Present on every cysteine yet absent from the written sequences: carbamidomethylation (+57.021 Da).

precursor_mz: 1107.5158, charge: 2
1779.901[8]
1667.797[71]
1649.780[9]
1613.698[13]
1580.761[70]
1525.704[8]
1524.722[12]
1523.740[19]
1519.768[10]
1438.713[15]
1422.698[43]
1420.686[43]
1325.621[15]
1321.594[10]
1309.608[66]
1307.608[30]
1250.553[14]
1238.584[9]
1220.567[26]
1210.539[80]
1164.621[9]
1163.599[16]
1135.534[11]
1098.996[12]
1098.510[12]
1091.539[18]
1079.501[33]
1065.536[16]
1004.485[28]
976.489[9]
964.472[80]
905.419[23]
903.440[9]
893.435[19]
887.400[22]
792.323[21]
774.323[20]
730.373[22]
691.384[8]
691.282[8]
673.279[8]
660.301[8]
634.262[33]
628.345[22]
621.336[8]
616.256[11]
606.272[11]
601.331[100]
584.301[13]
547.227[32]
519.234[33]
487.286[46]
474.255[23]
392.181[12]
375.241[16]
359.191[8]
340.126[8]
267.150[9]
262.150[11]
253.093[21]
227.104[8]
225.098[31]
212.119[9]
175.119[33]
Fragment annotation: [(175.119, "y1"), (262.150, "y2"), (601.331, "y5"), (730.373, "y6"), (893.435, "y7"), (964.472, "y8"), (1079.501, "y9"), (1210.539, "y10"), (1309.608, "y11"), (1422.698, "y12"), (1523.740, "y13"), (1580.761, "y14"), (1667.797, "y15"), (547.227, "b4"), (634.262, "b5"), (691.282, "b6"), (792.323, "b7"), (905.419, "b8"), (1004.485, "b9"), (1135.534, "b10"), (1250.553, "b11"), (1321.594, "b12"), (1613.698, "b14"), (584.301, "y5-NH3"), (1649.780, "y15-H2O"), (616.256, "b5-H2O"), (673.279, "b6-H2O"), (774.323, "b7-H2O"), (887.400, "b8-H2O"), (267.150, "a2"), (519.234, "a4"), (976.489, "a9"), (1098.510, "precursor-H2O^2"), (1098.996, "precursor-NH3^2"), (225.098, "internal HS"), (227.104, "internal EP"), (253.093, "internal DH"), (340.126, "internal DHS"), (359.191, "internal SGTL")]
Putative IDs:
- FFDHSGTLVMDAYEPEISR: 0.99
PTMs: none | Elemental formula: C99H144N24O32S | Calculated monoisotopic mass: 2213.0099 Da | Bond coverage: 13 of 18 | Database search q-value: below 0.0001 | Species: Homo sapiens | Order taken from the database: F1-H4, P15-I17

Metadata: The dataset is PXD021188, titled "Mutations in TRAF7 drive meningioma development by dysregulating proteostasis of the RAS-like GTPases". This one is from Homo sapiens. The enzyme used for digestion was trypsin. The peptides were measured on Q Exactive HF.